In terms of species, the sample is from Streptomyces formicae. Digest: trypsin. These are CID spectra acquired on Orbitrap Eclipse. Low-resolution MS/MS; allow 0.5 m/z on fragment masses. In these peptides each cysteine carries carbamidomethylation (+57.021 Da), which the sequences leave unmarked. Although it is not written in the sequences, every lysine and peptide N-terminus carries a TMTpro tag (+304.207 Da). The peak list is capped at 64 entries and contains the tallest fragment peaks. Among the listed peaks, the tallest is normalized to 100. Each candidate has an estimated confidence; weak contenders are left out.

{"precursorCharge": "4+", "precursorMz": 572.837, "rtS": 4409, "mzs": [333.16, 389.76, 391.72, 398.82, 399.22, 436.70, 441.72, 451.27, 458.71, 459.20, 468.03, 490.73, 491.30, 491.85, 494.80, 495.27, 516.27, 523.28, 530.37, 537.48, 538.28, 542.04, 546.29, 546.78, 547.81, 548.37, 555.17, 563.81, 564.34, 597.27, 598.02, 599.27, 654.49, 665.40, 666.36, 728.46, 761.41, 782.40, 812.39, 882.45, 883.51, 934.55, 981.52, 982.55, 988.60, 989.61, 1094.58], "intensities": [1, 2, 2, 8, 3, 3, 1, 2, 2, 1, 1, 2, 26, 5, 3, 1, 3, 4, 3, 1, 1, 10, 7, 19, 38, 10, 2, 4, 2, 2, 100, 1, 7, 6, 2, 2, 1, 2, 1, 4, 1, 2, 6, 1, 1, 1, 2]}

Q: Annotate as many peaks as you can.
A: [(665.40, "y7"), (598.02, "y9^2"), (597.27, "b2"), (882.45, "b5"), (981.52, "b6"), (491.30, "b6^2"), (1094.58, "b7"), (547.81, "b7^2"), (666.36, "y7 isotope"), (883.51, "b5 isotope"), (982.55, "b6 isotope")]

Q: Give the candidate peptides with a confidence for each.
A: YEGLDVLPKPARPGPA
Probability: 0.99

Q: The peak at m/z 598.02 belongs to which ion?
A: For m/z 598.02, the assignment is y9^2: the last 9 residues (PKPARPGPA), charge 2+.